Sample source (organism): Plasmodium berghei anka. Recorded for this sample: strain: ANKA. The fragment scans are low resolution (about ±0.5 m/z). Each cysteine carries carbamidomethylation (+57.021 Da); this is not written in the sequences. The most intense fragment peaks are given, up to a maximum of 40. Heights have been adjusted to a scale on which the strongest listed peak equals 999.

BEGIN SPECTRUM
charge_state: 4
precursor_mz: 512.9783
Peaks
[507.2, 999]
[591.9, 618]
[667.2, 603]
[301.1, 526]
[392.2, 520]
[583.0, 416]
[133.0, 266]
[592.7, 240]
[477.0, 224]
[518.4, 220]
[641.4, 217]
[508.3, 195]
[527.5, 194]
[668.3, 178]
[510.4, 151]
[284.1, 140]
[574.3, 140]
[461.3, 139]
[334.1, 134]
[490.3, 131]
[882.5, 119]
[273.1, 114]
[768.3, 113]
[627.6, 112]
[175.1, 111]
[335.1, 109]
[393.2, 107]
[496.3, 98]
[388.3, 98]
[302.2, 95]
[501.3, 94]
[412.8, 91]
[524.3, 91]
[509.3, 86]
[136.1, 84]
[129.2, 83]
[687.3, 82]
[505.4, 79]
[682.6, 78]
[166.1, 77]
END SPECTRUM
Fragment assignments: y1 +R = 175.1; y3 +GC = 392.2; y4 +N[+0.9840] = 507.2; y5 +C = 667.2; y5^2 = 334.1; y6 +T = 768.3; b2 +YH = 301.1; b5 +SSV = 574.3; b6 +L = 687.3; b7^2 +H = 412.8; b8^2 +Q = 477.0; b9^2 +T = 527.5; b10^2 +E = 591.9; b11^2 +V = 641.4; b9-18^2 = 518.4; b10-18^2 = 583.0; b12-18^2 = 682.6; a2 = 273.1; immonium Y = 136.1; y3 iso1 = 393.2; y4 iso1 = 508.3; y5 iso1 = 668.3
Interpretation: YHSSVLHQTEVTCN[+0.9840]GCR [99%]
PTMs: deamidation on N14
Molecular formula: C83H129N27O30S2
Calculated mass: 2047.8840 Da
Precursor mass error: +0.0 ppm
Share of listed intensity explained: 73%
Precursor neutral mass: 2047.884 Da
Residues the ladder does not order: Y1-H2, S3-V5, G15-C16